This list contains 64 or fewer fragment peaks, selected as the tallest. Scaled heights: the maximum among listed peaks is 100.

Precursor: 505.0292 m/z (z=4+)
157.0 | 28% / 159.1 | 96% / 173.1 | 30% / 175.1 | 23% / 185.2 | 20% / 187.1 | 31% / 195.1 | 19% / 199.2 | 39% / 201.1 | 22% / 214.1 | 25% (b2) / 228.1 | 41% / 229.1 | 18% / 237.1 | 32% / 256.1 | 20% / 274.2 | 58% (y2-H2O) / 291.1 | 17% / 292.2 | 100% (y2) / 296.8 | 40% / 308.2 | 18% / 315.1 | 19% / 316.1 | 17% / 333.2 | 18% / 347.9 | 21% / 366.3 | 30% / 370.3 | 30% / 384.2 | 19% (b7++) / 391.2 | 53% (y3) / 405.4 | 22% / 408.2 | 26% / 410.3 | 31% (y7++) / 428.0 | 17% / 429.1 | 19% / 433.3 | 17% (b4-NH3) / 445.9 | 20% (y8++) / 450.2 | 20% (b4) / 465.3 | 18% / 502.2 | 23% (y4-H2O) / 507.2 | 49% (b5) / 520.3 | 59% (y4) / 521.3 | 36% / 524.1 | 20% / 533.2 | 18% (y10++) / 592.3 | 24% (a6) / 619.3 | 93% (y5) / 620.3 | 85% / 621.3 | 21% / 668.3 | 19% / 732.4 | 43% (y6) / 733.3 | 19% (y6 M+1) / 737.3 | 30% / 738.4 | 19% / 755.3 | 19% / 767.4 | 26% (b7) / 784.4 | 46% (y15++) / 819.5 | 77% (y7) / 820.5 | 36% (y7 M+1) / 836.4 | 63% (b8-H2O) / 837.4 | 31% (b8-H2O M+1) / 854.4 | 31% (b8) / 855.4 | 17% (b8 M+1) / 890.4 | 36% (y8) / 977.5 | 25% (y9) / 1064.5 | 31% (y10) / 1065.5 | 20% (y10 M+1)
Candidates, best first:
* VNVHGIFSVSSASLVEVHK(+8.01) [99%]
Elemental formula: C84[13C]6H145N23[15N]2O27; Theoretical neutral mass: 2016.0884 Da; Precursor mass error: -0.3 ppm; Cleavages seen: 14 of 18; Source protein: Heat shock 70 kDa protein 4 (HSPA4, P34932); Position in protein: 484-502; Protein's organism: Homo sapiens; Neutral mass: 2016.088 Da; Order taken from the database: V1-N2, V3-H4, I6-F7, H18-K19

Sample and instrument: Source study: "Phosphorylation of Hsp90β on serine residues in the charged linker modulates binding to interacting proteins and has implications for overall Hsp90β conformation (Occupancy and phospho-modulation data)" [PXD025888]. The biological material was derived from Homo sapiens. Instrument | Orbitrap Fusion. Fragment m/z values are accurate only to about 0.5.